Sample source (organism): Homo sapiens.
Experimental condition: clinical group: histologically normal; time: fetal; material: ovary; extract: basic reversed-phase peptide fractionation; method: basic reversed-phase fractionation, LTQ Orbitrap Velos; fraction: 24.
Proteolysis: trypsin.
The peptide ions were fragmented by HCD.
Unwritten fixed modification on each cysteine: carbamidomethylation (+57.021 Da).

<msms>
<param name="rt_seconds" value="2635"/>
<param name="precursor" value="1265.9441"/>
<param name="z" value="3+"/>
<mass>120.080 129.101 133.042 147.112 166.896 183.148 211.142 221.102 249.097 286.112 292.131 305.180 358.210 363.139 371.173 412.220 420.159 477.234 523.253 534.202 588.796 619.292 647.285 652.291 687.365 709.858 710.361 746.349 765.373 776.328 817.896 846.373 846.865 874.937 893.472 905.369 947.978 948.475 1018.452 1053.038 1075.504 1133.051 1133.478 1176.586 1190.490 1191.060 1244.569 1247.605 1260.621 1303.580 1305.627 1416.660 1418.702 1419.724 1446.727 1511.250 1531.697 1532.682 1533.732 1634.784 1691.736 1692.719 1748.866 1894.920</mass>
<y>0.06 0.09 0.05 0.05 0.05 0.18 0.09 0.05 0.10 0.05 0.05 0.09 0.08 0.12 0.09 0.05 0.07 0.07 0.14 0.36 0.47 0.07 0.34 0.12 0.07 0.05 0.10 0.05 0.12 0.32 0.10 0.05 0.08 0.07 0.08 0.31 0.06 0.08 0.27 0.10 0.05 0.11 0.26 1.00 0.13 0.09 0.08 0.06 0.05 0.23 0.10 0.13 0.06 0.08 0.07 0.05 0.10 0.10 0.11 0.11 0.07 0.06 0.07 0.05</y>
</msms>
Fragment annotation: 147.112 = y1 +K; 305.180 = y3 +SA; 523.253 = y5 +SM; 652.291 = y6 +E; 765.373 = y7 +L; 893.472 = y8 +K; 1176.586 = y11 +PGE; 588.796 = y11^2; 1305.627 = y12 +E; 1418.702 = y13 +L; 709.858 = y13^2; 1533.732 = y14 +D; 1634.784 = y15 +T; 817.896 = y15^2; 1894.920 = y17 +FL; 947.978 = y17^2; 1053.038 = y19^2 +PI; 1133.051 = y20^2 +C; 249.097 = b2 +(-17.03)-QH; 363.139 = b3 +N; 420.159 = b4 +G; 534.202 = b5 +N; 647.285 = b6 +L; 776.328 = b7 +E; 905.369 = b8 +E; 1018.452 = b9 +I; 1133.478 = b10 +D; 1190.490 = b11 +G; 1303.580 = b12 +L; 1416.660 = b13 +L; 1531.697 = b14 +D; 1691.736 = b15 +C; 846.373 = b15^2; 129.101 = y1-H2O; 221.102 = a2; 619.292 = a6; 183.148 = internal PI-CO; 211.142 = internal PI; 286.112 = internal NGN; 358.210 = internal PIF; 371.173 = internal CPI; 412.220 = internal PGEK; 477.234 = internal FLTD; 687.365 = internal PIFLTD; 120.080 = immonium F; 133.042 = immonium C(cam); 948.475 = y17^2+i
Ranking:
- (-17.03)-QHNGNLEEIDGLLDCPIFLTDLEPGEKLESMSAK [almost certain, 99%]
Calculated monoisotopic mass: 3794.8019 Da; Mass error: +2.3 ppm; Share of listed intensity explained: 86%; Bond coverage: 26 of 33; From protein: Fanconi anemia group D2 protein (FANCD2, Q9BXW9); Residues: 744-777; Protein's organism: Homo sapiens; Observed mass: 3794.810 Da; Order taken from the database: Q1-H2, P16-I17, F18-L19, P24-E26, S30-M31, S32-A33